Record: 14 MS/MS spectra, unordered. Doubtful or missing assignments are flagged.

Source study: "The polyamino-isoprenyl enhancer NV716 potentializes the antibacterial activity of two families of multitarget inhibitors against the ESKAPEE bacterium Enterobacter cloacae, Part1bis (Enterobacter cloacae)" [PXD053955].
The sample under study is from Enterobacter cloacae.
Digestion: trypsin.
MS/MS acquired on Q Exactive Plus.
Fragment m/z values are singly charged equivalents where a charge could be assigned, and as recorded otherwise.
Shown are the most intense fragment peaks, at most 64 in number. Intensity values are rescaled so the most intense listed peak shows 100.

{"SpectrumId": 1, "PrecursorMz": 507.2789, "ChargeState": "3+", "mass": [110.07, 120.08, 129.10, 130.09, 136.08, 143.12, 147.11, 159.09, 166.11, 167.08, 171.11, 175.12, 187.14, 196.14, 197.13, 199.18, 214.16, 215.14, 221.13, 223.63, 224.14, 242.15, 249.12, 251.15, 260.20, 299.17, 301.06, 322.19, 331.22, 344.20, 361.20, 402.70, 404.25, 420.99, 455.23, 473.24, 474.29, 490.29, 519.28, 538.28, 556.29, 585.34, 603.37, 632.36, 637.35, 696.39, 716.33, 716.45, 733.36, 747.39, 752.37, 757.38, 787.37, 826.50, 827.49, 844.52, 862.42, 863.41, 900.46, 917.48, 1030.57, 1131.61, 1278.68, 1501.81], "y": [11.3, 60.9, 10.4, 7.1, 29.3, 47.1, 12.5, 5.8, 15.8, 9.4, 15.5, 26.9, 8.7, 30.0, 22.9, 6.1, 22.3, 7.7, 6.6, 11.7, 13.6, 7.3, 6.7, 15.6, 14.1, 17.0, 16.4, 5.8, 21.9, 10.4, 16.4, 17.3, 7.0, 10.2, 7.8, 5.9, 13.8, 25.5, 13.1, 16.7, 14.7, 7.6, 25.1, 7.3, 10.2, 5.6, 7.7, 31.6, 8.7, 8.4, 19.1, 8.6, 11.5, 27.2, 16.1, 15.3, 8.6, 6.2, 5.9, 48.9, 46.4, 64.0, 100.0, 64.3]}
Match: QLFTLLAATDDRR [confident]
Backbone bonds with an ion: 10 of 12; Measured neutral mass: 1518.815 Da; Order not shown by the fragments: A8-D10
Fragment ions: 120.08 imm F | 166.11 y2^2 | 175.12 y1 | 187.14 int(TL-CO) | 197.13 int(TL-H2O) | 214.16 a2 | 215.14 int(TL) | 221.13 int(FT-CO) | 223.63 y3^2 | 224.14 b2-H2O | 242.15 b2 | 249.12 int(FT) | 331.22 y2 | 402.70 y7^2 | 473.24 b4-NH3 | 585.34 b5-H2O | 696.39 y12^2 | 716.33 y6-NH3 | 733.36 y6 | 787.37 y7-NH3 | 900.46 y8-NH3 | 917.48 y8 | 1030.57 y9 | 1131.61 y10 | 1278.68 y11

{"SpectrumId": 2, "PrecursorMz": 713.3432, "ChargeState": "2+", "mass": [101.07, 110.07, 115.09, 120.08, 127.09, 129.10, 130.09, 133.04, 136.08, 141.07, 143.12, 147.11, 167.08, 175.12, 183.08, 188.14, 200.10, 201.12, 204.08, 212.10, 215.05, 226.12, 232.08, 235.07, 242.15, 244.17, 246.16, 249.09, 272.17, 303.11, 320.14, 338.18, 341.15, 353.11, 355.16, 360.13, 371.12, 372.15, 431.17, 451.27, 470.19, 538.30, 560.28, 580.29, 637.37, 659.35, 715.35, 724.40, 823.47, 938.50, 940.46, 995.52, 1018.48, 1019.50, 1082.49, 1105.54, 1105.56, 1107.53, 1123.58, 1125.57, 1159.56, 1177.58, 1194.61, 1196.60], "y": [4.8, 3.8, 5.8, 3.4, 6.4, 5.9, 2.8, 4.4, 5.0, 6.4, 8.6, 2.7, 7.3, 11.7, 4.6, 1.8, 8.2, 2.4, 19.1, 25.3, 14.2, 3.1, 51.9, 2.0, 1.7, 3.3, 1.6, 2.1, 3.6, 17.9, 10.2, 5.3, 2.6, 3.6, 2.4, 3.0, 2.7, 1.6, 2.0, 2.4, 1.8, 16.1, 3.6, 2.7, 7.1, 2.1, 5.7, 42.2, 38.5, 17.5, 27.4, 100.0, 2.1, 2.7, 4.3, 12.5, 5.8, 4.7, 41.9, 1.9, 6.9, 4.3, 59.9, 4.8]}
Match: AC(+57.02)AQGDVSVSLYR [confident]
Backbone bonds with an ion: 11 of 12; Measured neutral mass: 1424.672 Da; Order not shown by the fragments: A1-C2
Fragment ions: 101.07 imm Q | 133.04 imm C(cam) | 136.08 imm Y | 175.12 y1 | 200.10 int(AQ) | 201.12 int(SL) | 204.08 a2 | 232.08 b2 | 303.11 b3 | 338.18 y2 | 360.13 int(C(+57.02)AQ) | 372.15 int(AQGD) | 431.17 b4 | 451.27 y3 | 470.19 b5-H2O | 538.30 y4 | 637.37 y5 | 724.40 y6 | 823.47 y7 | 938.50 y8 | 995.52 y9 | 1105.56 y10-H2O | 1123.58 y10 | 1194.61 y11

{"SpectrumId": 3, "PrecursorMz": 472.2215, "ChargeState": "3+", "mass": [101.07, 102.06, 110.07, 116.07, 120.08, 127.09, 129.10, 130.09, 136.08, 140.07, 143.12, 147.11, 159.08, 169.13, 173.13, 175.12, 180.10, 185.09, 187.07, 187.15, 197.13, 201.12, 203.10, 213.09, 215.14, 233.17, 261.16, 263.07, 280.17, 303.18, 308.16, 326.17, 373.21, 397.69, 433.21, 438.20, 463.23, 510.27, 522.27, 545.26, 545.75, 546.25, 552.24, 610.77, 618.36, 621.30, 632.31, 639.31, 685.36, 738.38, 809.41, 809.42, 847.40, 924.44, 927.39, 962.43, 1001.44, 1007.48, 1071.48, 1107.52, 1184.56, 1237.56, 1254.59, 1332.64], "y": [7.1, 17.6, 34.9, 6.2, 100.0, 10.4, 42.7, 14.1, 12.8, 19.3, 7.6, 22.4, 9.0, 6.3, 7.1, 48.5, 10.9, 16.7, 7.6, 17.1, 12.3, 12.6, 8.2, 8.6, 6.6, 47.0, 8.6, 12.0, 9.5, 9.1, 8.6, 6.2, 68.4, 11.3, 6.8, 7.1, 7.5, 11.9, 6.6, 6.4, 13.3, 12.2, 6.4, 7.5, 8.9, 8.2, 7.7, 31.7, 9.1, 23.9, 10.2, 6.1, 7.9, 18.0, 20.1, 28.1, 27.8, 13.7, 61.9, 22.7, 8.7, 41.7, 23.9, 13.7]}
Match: ETLM(+15.99)DAVEHPEK [confident]
Backbone bonds with an ion: 9 of 11; Measured neutral mass: 1413.643 Da; Order not shown by the fragments: E1-T2, P10-E11
Fragment ions: 102.06 a1 | 110.07 imm H | 129.10 y1-H2O | 130.09 y1-NH3 | 147.11 y1 | 203.10 a2 | 213.09 b2-H2O | 326.17 b3-H2O | 373.21 y3 | 463.23 int(VEHP) | 510.27 y4 | 621.30 y5-H2O | 639.31 y5 | 738.38 y6 | 809.42 y7 | 924.44 y8 | 1007.48 y9-CH4SO | 1071.48 y9 | 1184.56 y10

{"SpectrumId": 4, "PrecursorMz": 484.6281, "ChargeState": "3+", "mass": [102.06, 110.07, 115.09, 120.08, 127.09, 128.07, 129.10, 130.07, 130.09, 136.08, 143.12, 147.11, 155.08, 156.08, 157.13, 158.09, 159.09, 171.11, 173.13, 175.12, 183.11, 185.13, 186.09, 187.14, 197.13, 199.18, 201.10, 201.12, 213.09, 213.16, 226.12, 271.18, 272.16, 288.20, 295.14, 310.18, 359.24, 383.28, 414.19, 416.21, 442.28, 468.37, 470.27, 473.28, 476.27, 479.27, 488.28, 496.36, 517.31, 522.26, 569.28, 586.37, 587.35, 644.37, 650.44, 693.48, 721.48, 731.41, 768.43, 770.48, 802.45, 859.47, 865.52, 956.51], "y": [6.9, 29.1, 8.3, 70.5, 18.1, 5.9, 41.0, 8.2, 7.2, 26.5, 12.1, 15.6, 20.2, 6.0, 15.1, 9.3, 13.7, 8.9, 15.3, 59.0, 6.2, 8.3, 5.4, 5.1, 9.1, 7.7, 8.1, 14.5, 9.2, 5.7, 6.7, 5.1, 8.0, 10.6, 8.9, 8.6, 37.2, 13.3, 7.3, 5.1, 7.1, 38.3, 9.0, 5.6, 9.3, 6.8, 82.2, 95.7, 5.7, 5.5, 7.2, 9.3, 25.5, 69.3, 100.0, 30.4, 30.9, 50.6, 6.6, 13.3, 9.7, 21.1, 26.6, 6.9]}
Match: RILLPGASGVEALR [confident]
Backbone bonds with an ion: 11 of 13; Measured neutral mass: 1450.862 Da; Order not shown by the fragments: R1-L3
Fragment ions: 102.06 imm E | 127.09 b2-NH3^2 | 155.08 int(PG) | 157.13 int(AL-CO) | 158.09 y1-NH3 | 175.12 y1 | 185.13 int(AL) | 226.12 int(PGA) | 271.18 y2-NH3 | 288.20 y2 | 359.24 y3 | 383.28 b3 | 468.37 a4 | 488.28 y4 | 496.36 b4 | 587.35 y5 | 644.37 y6 | 650.44 b6 | 693.48 a7 | 721.48 b7 | 731.41 y7 | 802.45 y8 | 859.47 y9 | 865.52 b9

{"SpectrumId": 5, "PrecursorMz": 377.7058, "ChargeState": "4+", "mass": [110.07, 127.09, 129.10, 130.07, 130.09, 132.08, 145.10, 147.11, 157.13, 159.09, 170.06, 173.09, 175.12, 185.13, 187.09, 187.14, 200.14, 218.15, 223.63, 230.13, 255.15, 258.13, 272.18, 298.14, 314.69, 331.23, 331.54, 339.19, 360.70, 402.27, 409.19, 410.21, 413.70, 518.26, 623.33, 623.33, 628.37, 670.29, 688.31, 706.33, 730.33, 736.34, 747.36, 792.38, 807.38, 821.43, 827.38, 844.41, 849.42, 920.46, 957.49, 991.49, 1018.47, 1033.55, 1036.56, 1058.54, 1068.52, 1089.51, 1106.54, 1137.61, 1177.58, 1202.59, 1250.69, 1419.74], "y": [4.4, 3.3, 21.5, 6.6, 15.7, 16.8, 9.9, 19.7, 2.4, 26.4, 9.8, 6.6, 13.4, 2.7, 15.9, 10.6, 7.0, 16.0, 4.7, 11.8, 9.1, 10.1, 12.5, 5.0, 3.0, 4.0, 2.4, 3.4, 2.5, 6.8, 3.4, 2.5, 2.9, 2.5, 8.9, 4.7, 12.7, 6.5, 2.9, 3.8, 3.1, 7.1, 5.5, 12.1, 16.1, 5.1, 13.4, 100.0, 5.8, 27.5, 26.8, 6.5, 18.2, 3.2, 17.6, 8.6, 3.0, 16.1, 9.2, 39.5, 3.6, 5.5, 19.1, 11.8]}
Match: AWLTHRDPEALAK [confident]
Backbone bonds with an ion: 8 of 12; Measured neutral mass: 1506.794 Da; Order not shown by the fragments: A1-W2, H5-D7, P8-E9
Fragment ions: 110.07 imm H | 129.10 y1-H2O | 130.09 y1-NH3 | 147.11 y1 | 159.09 imm W | 200.14 y2-H2O | 218.15 y2 | 230.13 a2 | 258.13 b2 | 298.14 int(PEA) | 314.69 y6^2 | 331.23 y3 | 402.27 y4 | 409.19 int(HRD) | 628.37 y6 | 1036.56 y9 | 1089.51 b9-NH3 | 1106.54 b9 | 1137.61 y10 | 1177.58 b10 | 1250.69 y11 | 1419.74 y12-NH3

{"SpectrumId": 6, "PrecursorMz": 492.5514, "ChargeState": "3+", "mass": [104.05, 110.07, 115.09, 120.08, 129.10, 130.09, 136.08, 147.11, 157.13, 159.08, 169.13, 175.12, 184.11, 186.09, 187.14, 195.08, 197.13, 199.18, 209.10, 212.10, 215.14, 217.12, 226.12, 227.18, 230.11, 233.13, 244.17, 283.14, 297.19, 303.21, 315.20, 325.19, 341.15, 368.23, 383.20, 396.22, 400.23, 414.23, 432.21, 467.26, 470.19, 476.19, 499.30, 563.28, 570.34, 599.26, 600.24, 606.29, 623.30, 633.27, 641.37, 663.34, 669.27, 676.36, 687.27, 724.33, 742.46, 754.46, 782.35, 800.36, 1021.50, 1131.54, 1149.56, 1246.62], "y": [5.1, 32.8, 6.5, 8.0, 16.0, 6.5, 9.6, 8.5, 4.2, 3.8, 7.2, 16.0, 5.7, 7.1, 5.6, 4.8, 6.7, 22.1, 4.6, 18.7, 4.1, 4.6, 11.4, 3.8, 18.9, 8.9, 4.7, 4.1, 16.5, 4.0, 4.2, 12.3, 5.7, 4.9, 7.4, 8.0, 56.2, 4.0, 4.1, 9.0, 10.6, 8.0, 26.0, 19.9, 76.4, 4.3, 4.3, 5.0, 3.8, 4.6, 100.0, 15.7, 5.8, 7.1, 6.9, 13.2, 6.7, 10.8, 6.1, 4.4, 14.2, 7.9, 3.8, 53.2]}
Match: HAFDQMLHSM(+15.99)DK [likely] / HAFDQM(+15.99)LHSMDK [unlikely]
Measured neutral mass: 1474.632 Da
Fragment ions, assuming the first: 104.05 imm M | 110.07 imm H | 120.08 imm F | 129.10 y1-H2O | 130.09 y1-NH3 | 147.11 y1 | 209.10 b2 | 599.26 b5 | 633.27 y5

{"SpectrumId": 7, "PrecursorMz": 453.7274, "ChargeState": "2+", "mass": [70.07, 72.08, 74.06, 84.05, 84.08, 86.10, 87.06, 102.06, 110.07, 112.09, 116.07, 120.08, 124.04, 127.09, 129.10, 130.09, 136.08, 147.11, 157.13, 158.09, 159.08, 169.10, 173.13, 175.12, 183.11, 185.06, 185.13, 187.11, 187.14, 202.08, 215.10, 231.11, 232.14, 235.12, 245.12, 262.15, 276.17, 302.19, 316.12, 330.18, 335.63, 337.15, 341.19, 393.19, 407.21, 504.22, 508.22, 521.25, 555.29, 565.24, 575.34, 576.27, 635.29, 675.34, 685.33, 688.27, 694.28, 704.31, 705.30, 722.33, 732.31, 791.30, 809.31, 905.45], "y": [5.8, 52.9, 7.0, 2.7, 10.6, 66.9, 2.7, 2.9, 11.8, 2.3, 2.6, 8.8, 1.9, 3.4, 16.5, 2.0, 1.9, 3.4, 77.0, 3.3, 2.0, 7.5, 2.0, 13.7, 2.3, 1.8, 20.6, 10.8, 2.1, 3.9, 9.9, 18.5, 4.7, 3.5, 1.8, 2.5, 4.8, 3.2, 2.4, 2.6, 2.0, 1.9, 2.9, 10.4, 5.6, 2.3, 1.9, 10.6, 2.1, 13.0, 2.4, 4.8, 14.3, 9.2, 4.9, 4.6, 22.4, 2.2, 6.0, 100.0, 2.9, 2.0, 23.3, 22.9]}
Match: ALSNNMTR [confident]
Backbone bonds with an ion: 6 of 7; Measured neutral mass: 905.440 Da; Order not shown by the fragments: A1-L2
Fragment ions: 74.06 imm T | 86.10 imm L/I | 87.06 imm N | 112.09 imm R-NH3 | 157.13 a2 | 158.09 y1-NH3 | 175.12 y1 | 185.13 b2 | 202.08 int(SN) | 276.17 y2 | 316.12 int(SNN) | 407.21 y3 | 504.22 y4-NH3 | 521.25 y4 | 635.29 y5 | 704.31 y6-H2O | 705.30 y6-NH3 | 722.33 y6

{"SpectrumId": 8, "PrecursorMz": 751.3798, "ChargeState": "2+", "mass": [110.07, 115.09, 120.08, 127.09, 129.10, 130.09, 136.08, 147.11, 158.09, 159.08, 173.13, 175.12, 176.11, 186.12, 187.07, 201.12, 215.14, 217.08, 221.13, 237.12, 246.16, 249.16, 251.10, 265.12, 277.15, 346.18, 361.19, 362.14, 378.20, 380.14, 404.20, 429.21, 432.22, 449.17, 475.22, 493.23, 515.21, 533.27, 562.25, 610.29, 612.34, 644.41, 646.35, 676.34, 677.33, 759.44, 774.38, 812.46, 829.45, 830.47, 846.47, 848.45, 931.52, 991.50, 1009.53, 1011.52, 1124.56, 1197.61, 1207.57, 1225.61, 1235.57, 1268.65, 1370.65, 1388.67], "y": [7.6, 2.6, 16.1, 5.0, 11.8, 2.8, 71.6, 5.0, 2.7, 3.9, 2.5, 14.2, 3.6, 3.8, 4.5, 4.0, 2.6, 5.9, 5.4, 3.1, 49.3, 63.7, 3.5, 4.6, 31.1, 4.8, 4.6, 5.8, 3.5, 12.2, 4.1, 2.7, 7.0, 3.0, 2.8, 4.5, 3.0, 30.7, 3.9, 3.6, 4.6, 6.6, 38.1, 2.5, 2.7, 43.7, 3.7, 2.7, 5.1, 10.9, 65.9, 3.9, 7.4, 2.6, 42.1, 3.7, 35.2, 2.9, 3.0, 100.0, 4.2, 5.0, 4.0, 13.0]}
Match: IYTDYSLLTADAR [confident]
Backbone bonds with an ion: 12 of 12; Measured neutral mass: 1500.745 Da; Order not shown by the fragments: none
Fragment ions: 136.08 imm Y | 158.09 y1-NH3 | 159.08 int(AD-CO) | 173.13 int(SL-CO) | 175.12 y1 | 187.07 int(AD) | 201.12 int(SL) | 215.14 int(LT) | 217.08 int(TD) | 237.12 int(YT-CO) | 246.16 y2 | 249.16 a2 | 251.10 int(YS) | 265.12 int(YT) | 277.15 b2 | 361.19 y3 | 362.14 int(YTD-H2O) | 378.20 b3 | 380.14 int(YTD) | 432.22 y4 | 475.22 b4-H2O | 493.23 b4 | 533.27 y5 | 646.35 y6 | 759.44 y7 | 846.47 y8 | 1009.53 y9 | 1124.56 y10 | 1225.61 y11 | 1370.65 y12-H2O | 1388.67 y12

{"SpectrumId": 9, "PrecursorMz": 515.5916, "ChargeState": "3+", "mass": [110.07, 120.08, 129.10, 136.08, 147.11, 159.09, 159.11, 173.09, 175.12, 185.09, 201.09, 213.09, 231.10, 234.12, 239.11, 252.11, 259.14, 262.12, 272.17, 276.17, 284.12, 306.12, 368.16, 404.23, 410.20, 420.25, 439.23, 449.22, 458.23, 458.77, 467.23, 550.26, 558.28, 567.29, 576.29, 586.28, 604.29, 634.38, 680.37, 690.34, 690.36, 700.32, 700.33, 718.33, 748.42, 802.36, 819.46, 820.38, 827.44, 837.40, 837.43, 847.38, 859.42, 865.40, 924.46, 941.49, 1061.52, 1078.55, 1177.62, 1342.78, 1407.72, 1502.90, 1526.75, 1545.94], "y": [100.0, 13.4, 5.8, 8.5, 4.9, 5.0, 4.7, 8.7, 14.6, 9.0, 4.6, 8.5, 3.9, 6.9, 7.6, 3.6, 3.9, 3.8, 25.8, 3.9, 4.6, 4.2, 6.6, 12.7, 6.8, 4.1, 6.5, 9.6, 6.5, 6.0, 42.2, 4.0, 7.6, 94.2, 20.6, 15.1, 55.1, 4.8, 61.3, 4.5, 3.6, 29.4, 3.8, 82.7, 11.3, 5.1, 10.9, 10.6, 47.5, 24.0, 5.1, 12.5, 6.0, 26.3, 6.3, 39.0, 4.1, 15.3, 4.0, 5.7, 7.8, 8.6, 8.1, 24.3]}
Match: HTEVHNFIYQTR [confident]
Backbone bonds with an ion: 10 of 11; Measured neutral mass: 1543.753 Da; Order not shown by the fragments: H1-T2
Fragment ions: 110.07 imm H | 120.08 imm F | 136.08 imm Y | 175.12 y1 | 213.09 int(TE-H2O) | 231.10 int(TE) | 234.12 int(NF-CO) | 239.11 b2 | 252.11 int(HN) | 259.14 y2-NH3 | 262.12 int(NF) | 276.17 y2 | 368.16 b3 | 404.23 y3 | 439.23 a4 | 449.22 b4-H2O | 467.23 b4 | 550.26 y4-NH3 | 567.29 y4 | 576.29 a5 | 586.28 b5-H2O | 604.29 b5 | 680.37 y5 | 690.34 a6 | 700.32 b6-H2O | 718.33 b6 | 827.44 y6 | 837.40 a7 | 847.38 b7-H2O | 865.40 b7 | 924.46 y7-NH3 | 941.49 y7 | 1061.52 y8-NH3 | 1078.55 y8 | 1177.62 y9

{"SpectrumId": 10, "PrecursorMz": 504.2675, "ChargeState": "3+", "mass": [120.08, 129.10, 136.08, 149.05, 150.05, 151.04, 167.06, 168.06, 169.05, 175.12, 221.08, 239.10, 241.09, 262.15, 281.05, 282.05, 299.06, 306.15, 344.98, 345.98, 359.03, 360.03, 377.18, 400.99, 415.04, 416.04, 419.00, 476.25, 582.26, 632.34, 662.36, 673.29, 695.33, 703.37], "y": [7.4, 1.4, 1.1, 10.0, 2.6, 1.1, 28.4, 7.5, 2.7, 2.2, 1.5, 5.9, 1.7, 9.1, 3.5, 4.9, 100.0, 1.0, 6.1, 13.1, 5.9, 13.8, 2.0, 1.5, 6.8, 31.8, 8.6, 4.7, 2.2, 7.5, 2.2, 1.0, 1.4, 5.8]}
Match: TGFEFILAGVVDSR [probable]
Backbone bonds with an ion: 8 of 13; Measured neutral mass: 1509.781 Da; Order not shown by the fragments: T1-F3, E4-F5, G9-V10
Fragment ions: 120.08 imm F | 175.12 y1 | 262.15 y2 | 306.15 b3 | 377.18 y3 | 476.25 y4 | 582.26 b5 | 632.34 y6 | 703.37 y7

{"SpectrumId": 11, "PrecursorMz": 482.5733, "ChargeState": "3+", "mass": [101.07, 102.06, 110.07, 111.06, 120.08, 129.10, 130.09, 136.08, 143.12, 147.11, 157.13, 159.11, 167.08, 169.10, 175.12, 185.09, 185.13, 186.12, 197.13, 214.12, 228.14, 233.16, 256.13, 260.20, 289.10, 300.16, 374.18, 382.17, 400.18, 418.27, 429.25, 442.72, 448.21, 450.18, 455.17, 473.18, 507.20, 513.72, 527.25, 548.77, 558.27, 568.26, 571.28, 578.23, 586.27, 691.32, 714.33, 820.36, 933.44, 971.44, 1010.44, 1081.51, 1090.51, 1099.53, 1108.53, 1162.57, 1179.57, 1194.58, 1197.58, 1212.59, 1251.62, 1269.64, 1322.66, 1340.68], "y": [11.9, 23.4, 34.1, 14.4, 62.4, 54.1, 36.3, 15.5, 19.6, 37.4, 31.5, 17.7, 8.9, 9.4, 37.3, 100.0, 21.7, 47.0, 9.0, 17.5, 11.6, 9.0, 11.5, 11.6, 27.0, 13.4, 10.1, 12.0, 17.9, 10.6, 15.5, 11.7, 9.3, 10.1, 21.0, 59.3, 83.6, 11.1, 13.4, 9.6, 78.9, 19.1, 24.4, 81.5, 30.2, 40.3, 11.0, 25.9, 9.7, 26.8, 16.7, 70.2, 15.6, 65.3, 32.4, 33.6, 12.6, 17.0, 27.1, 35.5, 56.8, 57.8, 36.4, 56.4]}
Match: NVGEIIELAGC(+57.02)DR [confident]
Backbone bonds with an ion: 9 of 12; Measured neutral mass: 1444.698 Da; Order not shown by the fragments: N1-V2, G3-E4, C11-D12
Fragment ions: 102.06 imm E | 175.12 y1 | 186.12 a2 | 214.12 b2 | 289.10 int(AGC(+57.02)) | 300.16 int(GEI) | 382.17 b4-H2O | 400.18 b4 | 450.18 y3 | 507.20 y4 | 578.23 y5 | 691.32 y6 | 820.36 y7 | 933.44 y8

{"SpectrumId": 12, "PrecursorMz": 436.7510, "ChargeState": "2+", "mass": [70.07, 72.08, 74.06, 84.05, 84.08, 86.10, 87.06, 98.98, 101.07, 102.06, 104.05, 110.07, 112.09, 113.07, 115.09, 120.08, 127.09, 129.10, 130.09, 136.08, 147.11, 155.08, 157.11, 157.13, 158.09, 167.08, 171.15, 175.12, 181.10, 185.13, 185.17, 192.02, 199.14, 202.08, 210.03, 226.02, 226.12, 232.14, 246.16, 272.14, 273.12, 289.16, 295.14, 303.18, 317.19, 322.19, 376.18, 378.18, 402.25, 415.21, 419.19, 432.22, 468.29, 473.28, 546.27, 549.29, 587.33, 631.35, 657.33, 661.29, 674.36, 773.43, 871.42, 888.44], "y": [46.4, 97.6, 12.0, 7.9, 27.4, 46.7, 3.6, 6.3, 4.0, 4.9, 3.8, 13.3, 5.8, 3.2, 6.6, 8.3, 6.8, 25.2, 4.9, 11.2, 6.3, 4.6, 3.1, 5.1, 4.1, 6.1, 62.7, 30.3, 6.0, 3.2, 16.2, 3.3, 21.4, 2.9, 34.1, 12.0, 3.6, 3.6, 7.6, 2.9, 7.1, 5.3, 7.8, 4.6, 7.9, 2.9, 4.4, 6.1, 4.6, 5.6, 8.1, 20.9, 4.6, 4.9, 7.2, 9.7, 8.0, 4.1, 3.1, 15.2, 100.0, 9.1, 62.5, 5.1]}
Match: VVSNAINR [confident]
Backbone bonds with an ion: 7 of 7; Measured neutral mass: 871.487 Da; Order not shown by the fragments: none
Fragment ions: 72.08 imm V | 86.10 imm L/I | 87.06 imm N | 112.09 imm R-NH3 | 157.11 y1-H2O | 157.13 int(AI-CO) | 158.09 y1-NH3 | 171.15 a2 | 175.12 y1 | 185.13 int(AI) | 199.14 b2 | 202.08 int(SN) | 272.14 y2-NH3 | 273.12 int(SNA) | 289.16 y2 | 402.25 y3 | 473.28 y4 | 587.33 y5 | 657.33 y6-NH3 | 674.36 y6 | 773.43 y7

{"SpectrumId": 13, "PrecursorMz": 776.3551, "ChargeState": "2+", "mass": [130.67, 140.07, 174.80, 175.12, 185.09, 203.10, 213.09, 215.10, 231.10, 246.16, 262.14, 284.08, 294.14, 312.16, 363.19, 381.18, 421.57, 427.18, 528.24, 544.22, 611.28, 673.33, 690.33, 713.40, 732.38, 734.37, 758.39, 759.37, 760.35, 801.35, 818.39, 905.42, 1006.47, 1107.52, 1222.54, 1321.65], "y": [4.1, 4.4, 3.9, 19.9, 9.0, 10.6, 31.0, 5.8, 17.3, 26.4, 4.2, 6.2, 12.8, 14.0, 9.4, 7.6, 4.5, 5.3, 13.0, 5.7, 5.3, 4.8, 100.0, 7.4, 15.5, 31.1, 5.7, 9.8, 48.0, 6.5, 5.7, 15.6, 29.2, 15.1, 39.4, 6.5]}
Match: ETVDTTSQPETTDK [confident]
Backbone bonds with an ion: 9 of 13; Measured neutral mass: 1550.696 Da; Order not shown by the fragments: E1-T2, P9-T11, D13-K14
Fragment ions: 203.10 a2 | 213.09 b2-H2O | 215.10 int(VD) | 231.10 b2 | 262.14 y2 | 312.16 b3-H2O | 363.19 y3 | 427.18 b4-H2O | 528.24 b5-H2O | 544.22 int(PETTD) | 690.33 y6 | 801.35 y7-NH3 | 818.39 y7 | 905.42 y8 | 1006.47 y9 | 1107.52 y10 | 1222.54 y11

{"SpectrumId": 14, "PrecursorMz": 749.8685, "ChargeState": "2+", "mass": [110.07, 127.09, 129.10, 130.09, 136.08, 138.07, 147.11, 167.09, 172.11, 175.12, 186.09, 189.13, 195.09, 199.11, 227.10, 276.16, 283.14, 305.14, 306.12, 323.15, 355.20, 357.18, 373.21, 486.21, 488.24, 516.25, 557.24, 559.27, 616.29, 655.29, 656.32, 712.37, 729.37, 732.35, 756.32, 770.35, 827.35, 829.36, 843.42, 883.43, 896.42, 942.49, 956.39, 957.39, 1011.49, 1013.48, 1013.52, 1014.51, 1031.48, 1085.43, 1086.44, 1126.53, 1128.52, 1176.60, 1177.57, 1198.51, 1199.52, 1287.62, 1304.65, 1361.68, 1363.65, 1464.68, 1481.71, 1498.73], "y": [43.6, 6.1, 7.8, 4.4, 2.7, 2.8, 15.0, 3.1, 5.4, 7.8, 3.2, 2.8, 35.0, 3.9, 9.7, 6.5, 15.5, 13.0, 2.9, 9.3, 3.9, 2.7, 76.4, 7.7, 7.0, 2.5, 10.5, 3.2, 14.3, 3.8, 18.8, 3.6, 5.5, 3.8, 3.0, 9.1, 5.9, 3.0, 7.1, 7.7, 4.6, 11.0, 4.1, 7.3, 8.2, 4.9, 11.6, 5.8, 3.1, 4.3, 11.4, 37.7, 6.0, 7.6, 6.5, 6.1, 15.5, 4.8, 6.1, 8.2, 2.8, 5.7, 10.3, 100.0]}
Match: HGQYAVNLGADPEK [confident]
Backbone bonds with an ion: 13 of 13; Measured neutral mass: 1497.722 Da; Order not shown by the fragments: none
Fragment ions: 110.07 imm H | 129.10 y1-H2O | 130.09 y1-NH3 | 136.08 imm Y | 147.11 y1 | 167.09 a2 | 186.09 int(GQ) | 195.09 b2 | 199.11 int(PE-CO) | 227.10 int(PE) | 276.16 y2 | 305.14 b3-H2O | 306.12 b3-NH3 | 323.15 b3 | 355.20 y3-H2O | 357.18 int(LGAD) | 373.21 y3 | 486.21 b4 | 488.24 y4 | 557.24 b5 | 559.27 y5 | 616.29 y6 | 656.32 b6 | 712.37 y7-NH3 | 729.37 y7 | 770.35 b7 | 843.42 y8 | 883.43 b8 | 942.49 y9 | 1011.49 b10 | 1013.52 y10 | 1126.53 b11 | 1176.60 y11 | 1287.62 y12-NH3 | 1304.65 y12 | 1361.68 y13 | 1498.73 parent